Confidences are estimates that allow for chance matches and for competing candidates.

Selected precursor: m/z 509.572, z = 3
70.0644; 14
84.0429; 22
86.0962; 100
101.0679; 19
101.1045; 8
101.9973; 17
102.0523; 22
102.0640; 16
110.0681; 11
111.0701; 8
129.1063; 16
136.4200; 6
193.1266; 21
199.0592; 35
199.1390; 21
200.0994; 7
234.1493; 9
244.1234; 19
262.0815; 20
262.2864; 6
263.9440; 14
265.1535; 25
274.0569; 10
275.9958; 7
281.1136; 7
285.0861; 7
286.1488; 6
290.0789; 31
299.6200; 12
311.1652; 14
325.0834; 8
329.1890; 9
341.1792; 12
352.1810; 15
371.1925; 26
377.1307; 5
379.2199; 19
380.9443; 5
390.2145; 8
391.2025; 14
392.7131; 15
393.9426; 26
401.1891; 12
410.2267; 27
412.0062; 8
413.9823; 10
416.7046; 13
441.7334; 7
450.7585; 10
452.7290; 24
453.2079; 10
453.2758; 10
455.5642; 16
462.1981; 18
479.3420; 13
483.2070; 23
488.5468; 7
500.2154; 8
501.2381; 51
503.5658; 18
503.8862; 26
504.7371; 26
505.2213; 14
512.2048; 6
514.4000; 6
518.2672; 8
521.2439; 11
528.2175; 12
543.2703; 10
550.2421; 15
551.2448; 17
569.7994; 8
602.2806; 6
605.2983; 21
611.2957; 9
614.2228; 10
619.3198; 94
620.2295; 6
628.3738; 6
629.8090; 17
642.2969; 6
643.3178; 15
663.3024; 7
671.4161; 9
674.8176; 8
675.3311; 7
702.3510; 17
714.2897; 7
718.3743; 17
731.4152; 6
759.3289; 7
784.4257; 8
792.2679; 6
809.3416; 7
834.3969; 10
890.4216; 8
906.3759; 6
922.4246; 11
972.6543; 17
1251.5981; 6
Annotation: 390.21 [y3], 518.27 [y4], 605.30 [y5], 718.37 [y6], 890.42 [y8], 619.32 [y11 2+], 290.08 [b2], 500.22 [b4], 922.42 [b8], 505.22 [b9 2+], 286.15 [y2-NH3], 501.24 [y4-NH3], 675.33 [y12-NH3 2+], 262.08 [a2], 503.57 [parent-H2O 3+], 70.06 [immonium P], 84.04 [immonium E-H2O], 86.10 [immonium L/I]
Ranked matches:
1. C[+57.0215]EPLHGDISQSQR, probability 99%
Chemical formula: C61H99N21O23S | Bond coverage: 7 of 12 | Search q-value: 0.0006 | Source protein: DEAD-box ATP-dependent RNA helicase 53 (L484_017721, W9T057)

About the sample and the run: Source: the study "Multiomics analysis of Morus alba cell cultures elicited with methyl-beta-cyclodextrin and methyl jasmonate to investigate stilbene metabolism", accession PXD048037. Species of origin: Morus alba. Experimental condition: material: suspension culture cells; extract: total protein, phenol extraction, tryptic digest. For digestion, trypsin was used. The instrument was 6550 iFunnel Q-TOF LC/MS, and the fragmentation method was CID.